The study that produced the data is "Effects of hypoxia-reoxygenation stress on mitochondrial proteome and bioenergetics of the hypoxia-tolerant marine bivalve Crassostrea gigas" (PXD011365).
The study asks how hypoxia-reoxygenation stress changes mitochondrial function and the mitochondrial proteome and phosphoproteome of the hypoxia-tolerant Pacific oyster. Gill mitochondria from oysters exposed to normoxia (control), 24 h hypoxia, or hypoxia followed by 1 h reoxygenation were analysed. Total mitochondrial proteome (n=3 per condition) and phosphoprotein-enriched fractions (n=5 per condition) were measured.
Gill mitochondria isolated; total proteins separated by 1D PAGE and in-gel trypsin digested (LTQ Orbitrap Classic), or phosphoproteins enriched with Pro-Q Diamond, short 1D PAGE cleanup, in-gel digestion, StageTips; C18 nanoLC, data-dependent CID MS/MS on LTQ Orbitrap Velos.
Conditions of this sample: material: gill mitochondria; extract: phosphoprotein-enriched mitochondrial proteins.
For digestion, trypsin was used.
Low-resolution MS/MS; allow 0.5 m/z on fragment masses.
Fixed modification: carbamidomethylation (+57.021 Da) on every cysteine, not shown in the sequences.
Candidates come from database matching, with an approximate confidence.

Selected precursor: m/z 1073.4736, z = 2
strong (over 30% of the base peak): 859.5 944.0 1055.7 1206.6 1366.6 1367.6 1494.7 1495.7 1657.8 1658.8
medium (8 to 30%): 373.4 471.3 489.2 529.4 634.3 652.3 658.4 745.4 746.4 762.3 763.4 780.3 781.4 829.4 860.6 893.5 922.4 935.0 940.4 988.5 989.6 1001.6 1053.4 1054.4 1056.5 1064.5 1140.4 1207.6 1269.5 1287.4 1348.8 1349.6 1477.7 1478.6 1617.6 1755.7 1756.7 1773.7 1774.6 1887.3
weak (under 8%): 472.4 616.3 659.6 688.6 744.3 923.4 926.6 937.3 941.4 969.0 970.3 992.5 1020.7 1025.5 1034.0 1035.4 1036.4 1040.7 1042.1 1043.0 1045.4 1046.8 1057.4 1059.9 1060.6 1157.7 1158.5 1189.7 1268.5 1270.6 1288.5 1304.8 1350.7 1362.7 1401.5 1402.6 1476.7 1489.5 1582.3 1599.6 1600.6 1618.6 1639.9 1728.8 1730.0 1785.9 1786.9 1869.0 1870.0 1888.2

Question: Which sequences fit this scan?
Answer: GSDTGAYQCMSENSEGVLLK
Chance of being right: 99%
Alternatives: nothing close

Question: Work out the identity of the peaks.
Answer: 373.4 y3, 471.3 b6-H2O, 472.4 y4, 489.2 b6, 529.4 y5, 634.3 b7-H2O, 652.3 b7, 658.4 y6, 745.4 y7, 746.4 y7 13C, 762.3 b8-H2O, 780.3 b8, 781.4 b8 13C, 829.4 y14(2+), 859.5 y8, 860.6 y8 13C, 893.5 y16(2+), 922.4 b9-H2O, 935.0 y17-H2O(2+), 940.4 b9, 941.4 b9 13C, 944.0 y17(2+), 988.5 y9, 989.6 y9 13C, 1001.6 y18(2+), 1053.4 b10-H2O, 1064.5 p-H2O(2+), 1140.4 b11-H2O, 1158.5 b11, 1189.7 y11-NH3, 1206.6 y11, 1207.6 y11 13C, 1269.5 b12-H2O, 1287.4 b12, 1288.5 b12 13C, 1366.6 y12, 1367.6 y12 13C, 1401.5 b13, 1402.6 b13 13C, 1476.7 y13-H2O, 1477.7 y13-NH3, 1478.6 y13-NH3 13C, 1494.7 y13, 1495.7 y13 13C, 1599.6 b15-H2O, 1617.6 b15, 1618.6 b15 13C, 1639.9 y14-H2O, 1657.8 y14, 1658.8 y14 13C, 1728.8 y15, 1730.0 y15 13C, 1755.7 b17-H2O, 1756.7 b17-H2O 13C, 1773.7 b17, 1774.6 b17 13C, 1785.9 y16, 1786.9 y16 13C